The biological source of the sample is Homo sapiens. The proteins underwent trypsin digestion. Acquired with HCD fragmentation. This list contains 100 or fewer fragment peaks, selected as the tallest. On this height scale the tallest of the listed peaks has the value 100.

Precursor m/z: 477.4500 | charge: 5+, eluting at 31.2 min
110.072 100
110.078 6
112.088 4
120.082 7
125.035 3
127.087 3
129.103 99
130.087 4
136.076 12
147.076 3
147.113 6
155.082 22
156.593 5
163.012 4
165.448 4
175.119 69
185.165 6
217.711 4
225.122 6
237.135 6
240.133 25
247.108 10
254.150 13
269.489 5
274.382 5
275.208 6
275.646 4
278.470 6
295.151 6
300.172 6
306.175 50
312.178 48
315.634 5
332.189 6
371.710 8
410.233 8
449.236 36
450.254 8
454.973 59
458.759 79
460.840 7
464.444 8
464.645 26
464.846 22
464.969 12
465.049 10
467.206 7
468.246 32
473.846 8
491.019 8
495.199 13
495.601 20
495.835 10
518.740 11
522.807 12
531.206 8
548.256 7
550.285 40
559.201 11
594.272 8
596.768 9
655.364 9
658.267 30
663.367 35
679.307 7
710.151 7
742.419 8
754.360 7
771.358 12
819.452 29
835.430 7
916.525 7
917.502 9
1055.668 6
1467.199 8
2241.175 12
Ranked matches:
- QYMHVLQHSSQKPGVLTHHR, 90%
Theoretical neutral mass: 2382.2128 Da; Intensity explained: 48%; From protein: Protein FAM216A (FAM216A, Q8WUB2); Position in protein: 133-152; Species: Homo sapiens; Observed mass: 2382.214 Da
Peaks accounted for: 175.12 is y1, 312.18 is y2, 156.59 is y2(2+), 449.24 is y3, 225.12 is y3(2+), 550.29 is y4, 275.65 is y4(2+), 663.37 is y5, 332.19 is y5(2+), 819.45 is y7, 410.23 is y7(2+), 458.76 is y8(2+), 306.18 is y8(3+), 522.81 is y9(2+), 295.15 is y2-17, 473.85 is prec-18(5+), 127.09 is int PG-28, 155.08 is int PG, 237.14 is int HV, 254.15 is int PGV, 110.07 is immonium H, 112.09 is immonium R-17, 136.08 is immonium Y